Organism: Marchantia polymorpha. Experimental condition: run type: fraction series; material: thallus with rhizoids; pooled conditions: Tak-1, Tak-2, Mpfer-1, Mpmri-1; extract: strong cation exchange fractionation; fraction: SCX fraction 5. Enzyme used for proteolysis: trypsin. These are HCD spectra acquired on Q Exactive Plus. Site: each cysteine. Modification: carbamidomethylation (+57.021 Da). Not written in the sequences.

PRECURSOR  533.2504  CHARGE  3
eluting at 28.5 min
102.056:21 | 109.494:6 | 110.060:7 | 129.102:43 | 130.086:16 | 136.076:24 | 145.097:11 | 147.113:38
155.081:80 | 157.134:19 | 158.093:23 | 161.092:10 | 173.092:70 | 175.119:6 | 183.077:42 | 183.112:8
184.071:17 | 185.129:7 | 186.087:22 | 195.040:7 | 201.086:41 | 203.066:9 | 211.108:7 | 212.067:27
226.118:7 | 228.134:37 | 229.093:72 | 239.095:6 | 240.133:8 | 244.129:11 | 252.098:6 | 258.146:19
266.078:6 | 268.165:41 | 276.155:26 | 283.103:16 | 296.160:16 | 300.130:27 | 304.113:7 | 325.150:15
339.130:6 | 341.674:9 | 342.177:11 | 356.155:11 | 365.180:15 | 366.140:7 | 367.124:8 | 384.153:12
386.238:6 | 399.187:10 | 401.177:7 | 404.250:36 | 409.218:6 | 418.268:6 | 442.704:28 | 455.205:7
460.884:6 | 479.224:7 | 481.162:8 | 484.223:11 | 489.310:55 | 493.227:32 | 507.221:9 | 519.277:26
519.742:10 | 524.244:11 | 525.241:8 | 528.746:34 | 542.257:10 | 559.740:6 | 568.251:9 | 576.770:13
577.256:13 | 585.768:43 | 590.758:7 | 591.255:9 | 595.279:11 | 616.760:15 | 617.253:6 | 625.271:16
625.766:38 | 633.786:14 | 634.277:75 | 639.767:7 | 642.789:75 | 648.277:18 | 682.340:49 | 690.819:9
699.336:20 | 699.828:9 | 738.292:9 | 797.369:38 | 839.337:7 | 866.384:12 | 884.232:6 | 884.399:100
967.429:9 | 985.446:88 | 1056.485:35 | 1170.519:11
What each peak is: 147.113 (y1+), 276.155 (y2+), 404.250 (y3+), 519.277 (y4+), 682.340 (y5+), 341.674 (y5++), 797.369 (y6+), 399.187 (y6++), 884.399 (y7+), 442.704 (y7++), 985.446 (y8+), 493.227 (y8++), 1056.485 (y9+), 528.746 (y9++), 1170.519 (y10+), 585.768 (y10++), 642.789 (y11++), 699.336 (y12++), 201.086 (b2+), 542.257 (b5+), 129.102 (y1-H2O+), 130.086 (y1-NH3+), 258.146 (y2-H2O+), 386.238 (y3-H2O+), 866.384 (y7-H2O+), 967.429 (y8-H2O+), 484.223 (y8-H2O++), 519.742 (y9-H2O++), 577.256 (y10-NH3++), 633.786 (y11-H2O++), 634.277 (y11-NH3++), 690.819 (y12-NH3++), 183.077 (b2-H2O+), 296.160 (b3-H2O+), 524.244 (b5-H2O+), 595.279 (b6-H2O+), 102.056 (a1+), 173.092 (a2+), 157.134 (AI-CO internal), 158.093 (NA-CO internal), 185.129 (AI internal), 186.087 (NA internal), 203.066 (SD internal), 228.134 (IN internal), 229.093 (NN internal), 244.129 (DK internal), 300.130 (NNA internal), 304.113 (TSD internal), 342.177 (INN internal), 401.177 (NNAT internal), 136.076 (imm(Y))
Ranked matches:
- EAINNATSDYDKEK (confidence 0.99)
PTMs: none
Measured neutral mass: 1596.729 Da